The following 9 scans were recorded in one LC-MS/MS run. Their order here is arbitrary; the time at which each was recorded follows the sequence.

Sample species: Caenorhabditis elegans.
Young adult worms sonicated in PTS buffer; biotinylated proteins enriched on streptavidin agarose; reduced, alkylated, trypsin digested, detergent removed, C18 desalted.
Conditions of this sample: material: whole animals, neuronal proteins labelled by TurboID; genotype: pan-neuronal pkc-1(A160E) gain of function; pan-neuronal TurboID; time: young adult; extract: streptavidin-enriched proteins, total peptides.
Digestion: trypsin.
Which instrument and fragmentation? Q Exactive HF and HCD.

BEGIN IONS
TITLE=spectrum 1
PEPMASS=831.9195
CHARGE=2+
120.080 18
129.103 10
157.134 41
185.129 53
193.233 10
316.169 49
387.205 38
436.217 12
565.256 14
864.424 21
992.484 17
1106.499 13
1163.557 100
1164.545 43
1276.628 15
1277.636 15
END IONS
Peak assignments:
| m/z | ion |
|---|---|
| 436.217 | y4 |
| 565.256 | y5 +E |
| 864.424 | y7 +WL |
| 992.484 | y8 +Q |
| 1163.557 | y10 +GN |
| 1276.628 | y11 +L |
| 185.129 | b2 +AL |
| 316.169 | b3 +M |
| 387.205 | b4 +A |
| 157.134 | a2 |
| 1277.636 | y11+i |
First choice: ALMALGNQWLESSSR
Confidence: almost certain
Eluted at 117.7 min

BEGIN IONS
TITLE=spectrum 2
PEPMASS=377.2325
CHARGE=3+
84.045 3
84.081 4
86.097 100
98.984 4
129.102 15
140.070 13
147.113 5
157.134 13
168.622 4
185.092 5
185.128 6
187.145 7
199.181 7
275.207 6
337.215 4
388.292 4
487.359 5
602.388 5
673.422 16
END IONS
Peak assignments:
| m/z | ion |
|---|---|
| 147.113 | y1 +K |
| 275.207 | y2 +K |
| 388.292 | y3 +I |
| 487.359 | y4 +V |
| 602.388 | y5 +D |
| 673.422 | y6 +A |
| 337.215 | y6(2+) |
| 129.102 | y1-H2O |
| 157.134 | int(LA-CO) |
| 185.128 | int(LA) |
| 84.045 | E-H2O immonium |
| 84.081 | K-NH3 immonium |
| 86.097 | L/I immonium |
First choice: ETILADVIKK
Confidence: almost certain
Eluted at 92.1 min

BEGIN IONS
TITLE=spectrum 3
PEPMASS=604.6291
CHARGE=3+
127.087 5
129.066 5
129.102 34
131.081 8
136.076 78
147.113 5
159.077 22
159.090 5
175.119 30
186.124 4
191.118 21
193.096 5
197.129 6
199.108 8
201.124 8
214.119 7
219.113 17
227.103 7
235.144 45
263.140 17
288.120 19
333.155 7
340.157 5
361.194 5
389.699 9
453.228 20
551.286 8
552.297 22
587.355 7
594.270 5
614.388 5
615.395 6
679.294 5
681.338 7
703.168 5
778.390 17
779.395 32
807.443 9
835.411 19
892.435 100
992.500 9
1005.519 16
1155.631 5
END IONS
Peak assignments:
| m/z | ion |
|---|---|
| 175.119 | y1 +R |
| 453.228 | y3 +MF |
| 552.297 | y4 +V |
| 681.338 | y5 +E |
| 778.390 | y6 +P |
| 389.699 | y6(2+) |
| 835.411 | y7 +G |
| 892.435 | y8 +G |
| 1005.519 | y9 +L |
| 263.140 | b2 +VY |
| 235.144 | a2 |
| 199.108 | int(PE-CO) |
| 227.103 | int(PE) |
| 136.076 | Y immonium |
First choice: VYTSNNQLGGPEVMFR
Confidence: almost certain
Eluted at 102.3 min

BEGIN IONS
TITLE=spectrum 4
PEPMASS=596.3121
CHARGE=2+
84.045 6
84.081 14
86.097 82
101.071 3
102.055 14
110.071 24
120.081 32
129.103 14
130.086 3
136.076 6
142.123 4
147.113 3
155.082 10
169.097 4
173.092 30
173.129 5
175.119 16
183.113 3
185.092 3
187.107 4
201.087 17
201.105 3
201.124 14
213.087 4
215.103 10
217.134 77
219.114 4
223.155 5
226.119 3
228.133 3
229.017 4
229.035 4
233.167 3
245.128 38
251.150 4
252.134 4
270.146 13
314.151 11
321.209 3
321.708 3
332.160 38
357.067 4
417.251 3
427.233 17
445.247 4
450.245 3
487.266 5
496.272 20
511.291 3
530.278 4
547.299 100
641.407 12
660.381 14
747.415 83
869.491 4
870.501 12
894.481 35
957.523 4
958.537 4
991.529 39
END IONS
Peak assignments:
| m/z | ion |
|---|---|
| 175.119 | y1 +R |
| 450.245 | y4 +AGF |
| 547.299 | y5 +P |
| 660.381 | y6 +L |
| 747.415 | y7 +S |
| 894.481 | y8 +F |
| 991.529 | y9 +P |
| 496.272 | y9(2+) |
| 201.087 | b2 +AE |
| 530.278 | y5-NH3 |
| 487.266 | y9-H2O(2+) |
| 173.092 | a2 |
| 270.146 | a3 |
| 169.097 | int(PA) |
| 173.129 | int(SL-CO) |
| 183.113 | int(SL-H2O) |
| 201.124 | int(SL) |
| 217.134 | int(PF-CO) |
| 226.119 | int(PAG) |
| 245.128 | int(PF) |
| 314.151 | int(PFS-H2O) |
| 332.160 | int(PFS) |
| 445.247 | int(PFSL) |
| 84.045 | E-H2O immonium |
| 86.097 | L/I immonium |
| 102.055 | E immonium |
| 120.081 | F immonium |
First choice: AEPFSLPAGFR
Confidence: almost certain
Eluted at 111.1 min

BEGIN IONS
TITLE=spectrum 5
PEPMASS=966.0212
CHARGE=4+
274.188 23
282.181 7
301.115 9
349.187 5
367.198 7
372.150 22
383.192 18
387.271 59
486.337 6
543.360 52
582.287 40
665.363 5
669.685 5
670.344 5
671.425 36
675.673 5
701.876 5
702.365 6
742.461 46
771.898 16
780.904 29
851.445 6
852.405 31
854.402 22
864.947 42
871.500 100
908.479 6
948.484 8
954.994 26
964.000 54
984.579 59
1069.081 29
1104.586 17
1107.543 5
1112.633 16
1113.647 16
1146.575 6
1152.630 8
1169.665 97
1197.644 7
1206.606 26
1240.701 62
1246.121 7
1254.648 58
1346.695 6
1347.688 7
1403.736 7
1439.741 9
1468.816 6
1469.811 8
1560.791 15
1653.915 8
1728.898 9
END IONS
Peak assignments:
| m/z | ion |
|---|---|
| 274.188 | y2 +VR |
| 387.271 | y3 +L |
| 486.337 | y4 +V |
| 543.360 | y5 +G |
| 671.425 | y6 +Q |
| 742.461 | y7 +A |
| 871.500 | y8 +E |
| 984.579 | y9 +I |
| 1112.633 | y10 +Q |
| 1169.665 | y11 +G |
| 1240.701 | y12 +A |
| 1468.816 | y14 +DI |
| 1653.915 | y17 +GGA |
| 854.402 | b8 |
| 1107.543 | b11 +PGV |
| 1206.606 | b12 +V |
| 701.876 | b14(2+) +PV |
| 1560.791 | b16 +SA |
| 780.904 | b16(2+) |
| 1728.898 | b18 +PA |
| 864.947 | b18(2+) |
| 964.000 | b20(2+) +PT |
| 1069.081 | b22(2+) +PL |
| 1104.586 | b23(2+) +A |
| 1254.648 | b27(2+) |
| 1346.695 | b29(2+) +IA |
| 1152.630 | y11-NH3 |
| 771.898 | b16-H2O(2+) |
| 954.994 | b20-H2O(2+) |
| 1246.121 | b27-NH3(2+) |
| 282.181 | int(PLA) |
| 301.115 | int(GGAD) |
| 367.198 | int(PAPT) |
| 1469.811 | y14+i |
First choice: EVTGSDHKPGVVPVSAPAPTPLAGGADIAGQIEAQGVLVR
Confidence: almost certain
Eluted at 121.9 min

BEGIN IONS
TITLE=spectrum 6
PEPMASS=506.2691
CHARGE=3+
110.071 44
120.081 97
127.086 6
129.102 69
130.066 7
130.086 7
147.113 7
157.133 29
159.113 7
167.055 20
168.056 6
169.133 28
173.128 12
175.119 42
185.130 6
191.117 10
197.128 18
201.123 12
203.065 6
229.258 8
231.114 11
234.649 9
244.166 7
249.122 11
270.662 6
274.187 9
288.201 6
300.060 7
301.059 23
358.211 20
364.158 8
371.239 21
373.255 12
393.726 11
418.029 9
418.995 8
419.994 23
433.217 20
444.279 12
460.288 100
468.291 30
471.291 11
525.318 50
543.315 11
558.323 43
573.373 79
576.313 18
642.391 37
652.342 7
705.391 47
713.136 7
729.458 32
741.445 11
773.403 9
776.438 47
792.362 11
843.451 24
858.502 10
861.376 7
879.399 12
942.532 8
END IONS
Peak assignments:
| m/z | ion |
|---|---|
| 175.119 | y1 +R |
| 274.187 | y2 +V |
| 371.239 | y3 +P |
| 468.291 | y4 +P |
| 234.649 | y4(2+) |
| 525.318 | y5 +G |
| 433.217 | b3 +RFE |
| 792.362 | b6 +PFD |
| 879.399 | b7 +S |
| 120.081 | F immonium |
First choice: RFEPFDSLGPPVR
Confidence: almost certain
Probable second peptide in the scan: KITQSVEGVLSVVR/3 at m/z 505.63, with y3 373.255, y4 460.288, b4 471.291, b5 558.323, y5 573.373, y7 729.458, b8 843.451, y8 858.502
Eluted at 104.0 min

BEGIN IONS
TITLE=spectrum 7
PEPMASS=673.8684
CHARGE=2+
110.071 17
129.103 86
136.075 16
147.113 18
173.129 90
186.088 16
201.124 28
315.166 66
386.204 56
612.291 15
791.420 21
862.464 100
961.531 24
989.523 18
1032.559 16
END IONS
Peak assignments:
| m/z | ion |
|---|---|
| 147.113 | y1 +K |
| 791.420 | y7 |
| 862.464 | y8 +A |
| 961.531 | y9 +V |
| 1032.559 | y10 +A |
| 201.124 | b2 +SL |
| 315.166 | b3 +N |
| 386.204 | b4 +A |
| 129.103 | y1-H2O |
| 173.129 | a2 |
| 186.088 | int(NA) |
First choice: SLNAVATNTTVQK
Confidence: almost certain
Eluted at 66.8 min

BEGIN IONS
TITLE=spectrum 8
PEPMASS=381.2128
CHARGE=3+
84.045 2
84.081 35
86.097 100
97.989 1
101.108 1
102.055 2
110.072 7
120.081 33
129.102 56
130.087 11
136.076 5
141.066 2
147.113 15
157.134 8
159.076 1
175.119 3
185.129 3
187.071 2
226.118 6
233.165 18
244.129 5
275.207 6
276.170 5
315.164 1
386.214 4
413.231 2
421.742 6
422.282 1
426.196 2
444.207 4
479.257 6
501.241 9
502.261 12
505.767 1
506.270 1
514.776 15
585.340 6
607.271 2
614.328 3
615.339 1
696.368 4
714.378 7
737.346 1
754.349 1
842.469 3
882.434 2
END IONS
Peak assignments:
| m/z | ion |
|---|---|
| 147.113 | y1 +K |
| 275.207 | y2 +K |
| 422.282 | y3 +F |
| 585.340 | y4 +Y |
| 714.378 | y5 +E |
| 842.469 | y6 +K |
| 421.742 | y6(2+) |
| 479.257 | y7(2+) +D |
| 514.776 | y8(2+) +A |
| 185.129 | b2 +LA |
| 129.102 | y1-H2O |
| 130.087 | y1-NH3 |
| 696.368 | y5-H2O |
| 413.231 | y6-NH3(2+) |
| 505.767 | y8-H2O(2+) |
| 157.134 | a2 |
| 159.076 | int(AD-CO) |
| 187.071 | int(AD) |
| 244.129 | int(DK) |
| 276.170 | int(FK) |
| 315.164 | int(ADK) |
| 444.207 | int(ADKE) |
| 84.045 | E-H2O immonium |
| 84.081 | K-NH3 immonium |
| 86.097 | L/I immonium |
| 101.108 | K immonium |
| 102.055 | E immonium |
| 120.081 | F immonium |
| 136.076 | Y immonium |
| 506.270 | y8-H2O(2+)+i |
First choice: LADKEYFKK
Confidence: almost certain
Eluted at 61.8 min

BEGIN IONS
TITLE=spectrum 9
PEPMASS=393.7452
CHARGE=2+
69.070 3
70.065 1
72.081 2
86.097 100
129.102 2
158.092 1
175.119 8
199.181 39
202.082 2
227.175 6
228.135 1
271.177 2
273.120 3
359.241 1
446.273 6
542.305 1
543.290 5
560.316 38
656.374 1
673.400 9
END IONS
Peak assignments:
| m/z | ion |
|---|---|
| 175.119 | y1 +R |
| 359.241 | y3 +AL |
| 446.273 | y4 +S |
| 560.316 | y5 +N |
| 673.400 | y6 +I |
| 227.175 | b2 +II |
| 158.092 | y1-NH3 |
| 271.177 | y2-NH3 |
| 542.305 | y5-H2O |
| 543.290 | y5-NH3 |
| 656.374 | y6-NH3 |
| 199.181 | a2 |
| 202.082 | int(NS) |
| 228.135 | int(IN) |
| 273.120 | int(NSA) |
| 86.097 | L/I immonium |
First choice: IINSALR
Confidence: almost certain
Eluted at 65.7 min